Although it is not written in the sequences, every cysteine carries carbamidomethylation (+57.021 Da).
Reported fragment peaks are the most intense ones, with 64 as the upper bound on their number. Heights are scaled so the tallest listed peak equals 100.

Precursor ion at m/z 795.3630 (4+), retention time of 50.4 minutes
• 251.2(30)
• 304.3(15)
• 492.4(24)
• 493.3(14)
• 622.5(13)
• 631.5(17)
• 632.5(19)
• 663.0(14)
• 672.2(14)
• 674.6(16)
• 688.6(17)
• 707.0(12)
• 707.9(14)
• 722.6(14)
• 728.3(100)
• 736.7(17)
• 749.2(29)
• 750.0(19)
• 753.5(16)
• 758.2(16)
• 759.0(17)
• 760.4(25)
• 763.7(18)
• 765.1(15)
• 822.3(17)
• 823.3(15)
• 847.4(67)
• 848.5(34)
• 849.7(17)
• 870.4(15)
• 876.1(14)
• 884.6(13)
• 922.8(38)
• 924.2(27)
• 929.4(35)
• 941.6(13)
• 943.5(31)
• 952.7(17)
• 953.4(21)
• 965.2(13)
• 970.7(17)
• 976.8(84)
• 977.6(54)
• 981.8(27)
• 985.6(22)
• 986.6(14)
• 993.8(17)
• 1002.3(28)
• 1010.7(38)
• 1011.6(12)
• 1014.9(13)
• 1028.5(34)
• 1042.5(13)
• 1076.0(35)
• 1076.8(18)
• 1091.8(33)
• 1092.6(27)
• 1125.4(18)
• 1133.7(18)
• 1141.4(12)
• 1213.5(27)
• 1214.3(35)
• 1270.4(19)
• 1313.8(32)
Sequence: HLAACSLCDFCSLKLEQ[+0.9840]CHSETNLQR (30%); else HLAACSLCDFCSLKLEQCHSETN[+0.9840]LQR (30%); else HLAACSLCDFCSLKLEQCHSETNLQ[+0.9840]R (25%)
The site of the modification is ambiguous.
Observed mass: 3177.423 Da
Ions assigned for the first candidate: y24 3+ = 976.8; y7 = 847.4; y15 2+ = 922.8; y17 2+ = 1076.0; y22 3+ = 929.4; y7 M+1 = 848.5; b9 = 1028.5; y21 2+ = 1313.8; b2 = 251.2; b25 3+ or y16 2+ = 1002.3; y19 2+ = 1213.5; y6 = 760.4; b16 2+ or y23 3+ = 953.4; y20 2+ = 1270.4; y18 2+ = 1133.7; y13 2+ = 822.3; y5 = 631.5; b7 = 753.5; b3-H2O = 304.3

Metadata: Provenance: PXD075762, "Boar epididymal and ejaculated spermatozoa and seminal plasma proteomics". Species: Sus scrofa domesticus. The sample: strain: Pietrain; material: epididymal spermatozoa; health: mature fertile; fraction: gel band 14; extract: SDS extraction, SDS-PAGE in-gel tryptic digest. Digestion of the proteins employed trypsin. Spectra were acquired by CID fragmentation; the instrument was LTQ Orbitrap Velos. Expect fragment mass errors of up to 0.5 m/z.